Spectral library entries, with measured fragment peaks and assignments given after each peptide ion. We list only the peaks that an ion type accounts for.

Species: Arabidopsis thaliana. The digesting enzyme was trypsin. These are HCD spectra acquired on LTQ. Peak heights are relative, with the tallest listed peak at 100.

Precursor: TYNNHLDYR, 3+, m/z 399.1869
110.07 34 H immonium
112.09 3 R-NH3 immonium
129.11 4 R immonium
136.08 100 Y immonium
158.09 8 y1-NH3
175.12 39 y1
237.12 45 a2
247.11 5 b2-H2O
265.12 6 b2
338.18 68 y2
352.18 8 y5(2+)
409.20 4 y6(2+)
453.21 10 y3
457.71 7 y7-NH3(2+)
466.22 6 y7(2+)
566.29 10 y4
703.35 8 y5
Estimated probability: 99%